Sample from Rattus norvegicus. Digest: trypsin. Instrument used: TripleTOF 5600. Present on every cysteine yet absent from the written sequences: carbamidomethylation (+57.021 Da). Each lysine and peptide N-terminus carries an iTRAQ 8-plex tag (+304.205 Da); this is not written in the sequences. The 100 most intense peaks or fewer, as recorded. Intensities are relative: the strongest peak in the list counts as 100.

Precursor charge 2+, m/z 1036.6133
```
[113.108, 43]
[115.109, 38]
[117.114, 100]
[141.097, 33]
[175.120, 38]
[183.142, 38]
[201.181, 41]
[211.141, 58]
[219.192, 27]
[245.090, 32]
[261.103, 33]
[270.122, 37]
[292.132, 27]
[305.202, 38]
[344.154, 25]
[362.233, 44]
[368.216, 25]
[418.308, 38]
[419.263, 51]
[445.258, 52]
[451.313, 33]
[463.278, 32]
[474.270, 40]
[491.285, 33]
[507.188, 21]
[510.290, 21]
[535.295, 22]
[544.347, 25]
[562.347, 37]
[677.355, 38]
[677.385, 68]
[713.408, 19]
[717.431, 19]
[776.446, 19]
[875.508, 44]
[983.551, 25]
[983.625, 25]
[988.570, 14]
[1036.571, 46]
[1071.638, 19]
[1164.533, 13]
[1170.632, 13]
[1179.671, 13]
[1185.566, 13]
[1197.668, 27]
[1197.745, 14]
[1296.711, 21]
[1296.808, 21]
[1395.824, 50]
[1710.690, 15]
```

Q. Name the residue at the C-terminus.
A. Arginine, symbol R.

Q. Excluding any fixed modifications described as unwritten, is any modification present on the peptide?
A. Nope.

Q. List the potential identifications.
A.
- GTVDVVLTPLVAEALDR: 0.99

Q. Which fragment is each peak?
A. reporter (117.114), b4 (677.385), y13 (1395.824), b1 (362.233), b6 (875.508), reporter (113.108), y4 (474.270), reporter (115.109), y1 (175.120), b3 (562.347), b2 (463.278), y11 (1197.668), b3-H2O (544.347), y9 (983.551), PLVAE internal (510.290), b5 (776.446), b8-H2O (1071.638), y11-H2O (1179.671)

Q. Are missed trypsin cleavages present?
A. Zero missed sites.